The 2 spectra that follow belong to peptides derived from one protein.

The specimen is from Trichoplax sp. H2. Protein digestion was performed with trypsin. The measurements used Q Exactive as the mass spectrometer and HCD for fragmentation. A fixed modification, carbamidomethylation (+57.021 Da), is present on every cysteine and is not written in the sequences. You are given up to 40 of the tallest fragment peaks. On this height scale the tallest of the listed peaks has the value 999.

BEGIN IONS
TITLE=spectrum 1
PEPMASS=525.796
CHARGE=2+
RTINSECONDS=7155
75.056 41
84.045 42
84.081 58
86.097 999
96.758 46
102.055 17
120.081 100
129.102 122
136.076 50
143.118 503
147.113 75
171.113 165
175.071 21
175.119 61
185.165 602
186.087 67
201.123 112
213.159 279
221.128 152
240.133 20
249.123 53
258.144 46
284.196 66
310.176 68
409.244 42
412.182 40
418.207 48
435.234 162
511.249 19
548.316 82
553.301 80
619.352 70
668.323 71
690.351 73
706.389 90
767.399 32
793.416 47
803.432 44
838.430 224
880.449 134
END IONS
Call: IVAVDGSVYK [almost certain]
Annotation: {"84.081": "Imm-K-NH3", "86.097": "Imm-L/I", "129.102": "y1-H2O", "136.076": "Imm-Y", "147.113": "y1", "185.165": "a2", "213.159": "b2", "284.196": "b3", "310.176": "y2", "409.244": "y3", "553.301": "y5", "668.323": "y6", "767.399": "y7", "838.430": "y8"}
Further peaks fit a co-eluting peptide: GISSSALPYR (2+, m/z 525.78): b2 171.113, y1 175.119, b3 258.144, y3 435.234, y4 548.316, y5 619.352, y6 706.389, y7 793.416, y8 880.449

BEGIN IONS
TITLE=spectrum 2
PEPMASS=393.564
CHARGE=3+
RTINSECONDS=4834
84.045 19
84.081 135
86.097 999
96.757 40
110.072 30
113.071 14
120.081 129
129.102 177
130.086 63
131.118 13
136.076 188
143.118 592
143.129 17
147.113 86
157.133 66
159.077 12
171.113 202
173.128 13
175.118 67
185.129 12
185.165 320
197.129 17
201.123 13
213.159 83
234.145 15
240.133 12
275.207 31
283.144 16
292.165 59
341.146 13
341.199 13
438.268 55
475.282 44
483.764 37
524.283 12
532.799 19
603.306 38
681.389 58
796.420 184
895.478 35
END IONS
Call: IVAVDGSVYKK [almost certain]
Annotation: {"84.081": "Imm-K-NH3", "86.097": "Imm-L/I", "129.102": "y1-H2O", "130.086": "y1-NH3", "136.076": "Imm-Y", "143.118": "int. VA-CO", "147.113": "y1", "171.113": "int. VA", "185.165": "a2", "213.159": "b2", "275.207": "y2", "292.165": "int. YK", "341.199": "y6 2+", "438.268": "y3", "483.764": "y9 2+", "681.389": "y6", "796.420": "y7", "895.478": "y8"}

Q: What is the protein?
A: Phosphotransferase (TRIADDRAFT_50939, B3S8Y6, Trichoplax adhaerens).

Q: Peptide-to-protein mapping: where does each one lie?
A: IVAVDGSVYK (357-366), IVAVDGSVYKK (357-367).

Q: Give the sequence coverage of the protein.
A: The peptides cover 11 of the 410 residues, i.e. 3%.